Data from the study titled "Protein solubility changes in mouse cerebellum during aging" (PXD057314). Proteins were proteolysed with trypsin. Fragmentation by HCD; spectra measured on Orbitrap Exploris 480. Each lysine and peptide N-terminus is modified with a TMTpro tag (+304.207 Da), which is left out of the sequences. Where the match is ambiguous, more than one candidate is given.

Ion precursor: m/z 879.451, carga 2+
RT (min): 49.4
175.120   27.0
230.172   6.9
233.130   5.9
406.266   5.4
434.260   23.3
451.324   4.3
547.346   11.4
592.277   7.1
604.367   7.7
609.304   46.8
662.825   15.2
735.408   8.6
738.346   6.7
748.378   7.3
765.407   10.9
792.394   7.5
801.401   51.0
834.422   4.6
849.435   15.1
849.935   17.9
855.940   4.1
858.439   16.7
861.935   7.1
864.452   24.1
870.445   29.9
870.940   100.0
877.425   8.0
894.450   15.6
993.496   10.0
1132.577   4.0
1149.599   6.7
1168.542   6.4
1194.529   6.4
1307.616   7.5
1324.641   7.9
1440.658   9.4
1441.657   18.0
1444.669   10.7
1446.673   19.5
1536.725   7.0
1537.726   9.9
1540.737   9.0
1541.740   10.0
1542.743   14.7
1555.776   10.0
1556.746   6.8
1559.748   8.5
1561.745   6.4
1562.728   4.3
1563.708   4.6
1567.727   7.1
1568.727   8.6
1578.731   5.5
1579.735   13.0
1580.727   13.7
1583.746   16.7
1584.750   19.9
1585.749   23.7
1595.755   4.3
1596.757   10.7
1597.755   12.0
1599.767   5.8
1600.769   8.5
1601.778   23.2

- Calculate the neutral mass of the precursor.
  A neutral mass of 1756.887 Da follows from (m/z − 1.00728) × 2.

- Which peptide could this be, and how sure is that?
  - ELGMEERPYSSR (very high)

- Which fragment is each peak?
  precursor-NH3++ (870.940), y5 (609.304), precursor-H2O++ (870.445), y1 (175.120), b5 (864.452), b1 (434.260), y7 (894.450), y11++ (662.825), b2 (547.346), y6 (765.407), b6 (993.496), b4 (735.408), y7-NH3 (877.425), y11 (1324.641), b3 (604.367), y11-NH3 (1307.616), b11++ (792.394), y6-NH3 (748.378), y5-NH3 (592.277), b7 (1149.599), y10-NH3 (1194.529), a1 (406.266), b7-NH3 (1132.577)

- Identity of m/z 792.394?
  m/z 792.394: b11++, the first 11 residues (ELGMEERPYSS), charge 2+.

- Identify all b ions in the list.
  b1, b2, b3, b4, b5, b6, b7 and b11.